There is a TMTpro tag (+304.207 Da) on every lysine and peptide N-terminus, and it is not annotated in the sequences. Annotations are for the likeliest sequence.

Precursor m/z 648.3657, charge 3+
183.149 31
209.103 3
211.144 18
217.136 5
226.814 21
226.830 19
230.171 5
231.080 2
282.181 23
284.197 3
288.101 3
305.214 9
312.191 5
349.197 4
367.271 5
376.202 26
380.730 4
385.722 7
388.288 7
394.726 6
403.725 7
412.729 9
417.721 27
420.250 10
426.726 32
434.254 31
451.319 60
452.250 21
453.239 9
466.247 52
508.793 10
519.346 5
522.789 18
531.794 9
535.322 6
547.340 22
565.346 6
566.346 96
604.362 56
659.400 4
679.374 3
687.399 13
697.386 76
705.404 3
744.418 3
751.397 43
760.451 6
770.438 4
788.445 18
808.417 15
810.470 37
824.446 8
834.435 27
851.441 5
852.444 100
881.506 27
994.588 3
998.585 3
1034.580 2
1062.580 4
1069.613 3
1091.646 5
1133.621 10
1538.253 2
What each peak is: y1 = 451.319; y2 = 566.346; y3 = 697.386; y3++ = 349.197; y4 = 810.470; y5 = 881.506; y6 = 994.588; y7 = 1091.646; b1 = 434.254; b2 = 547.340; b3 = 604.362; b4 = 751.397; b5 = 852.444; b7 = 1062.580; b8 = 1133.621; y3-H2O = 679.374; b4-CH4SO = 687.399; b5-CH4SO = 788.445; b5-H2O = 834.435; b7-CH4SO = 998.585; b8-CH4SO = 1069.613; a2 = 519.346; a5 = 824.446; a7 = 1034.580; internal PL-CO = 183.149; internal PL = 211.144; internal PLA = 282.181; internal TPL = 312.191; cleaved tag = 305.214
Peptide candidates:
1. EIGM(+15.99)TPLALMDK (0.99)
Theoretical neutral mass: 1942.0765 Da; Protein's organism: Bdellovibrio bacteriovorus; Measured neutral mass: 1942.075 Da; Residues the ladder does not order: none

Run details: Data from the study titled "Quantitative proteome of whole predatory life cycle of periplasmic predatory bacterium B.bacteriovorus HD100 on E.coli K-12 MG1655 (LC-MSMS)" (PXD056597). Sample from Bdellovibrio bacteriovorus HD100. For digestion, trypsin was used. Acquisition was done on Orbitrap Fusion Lumos.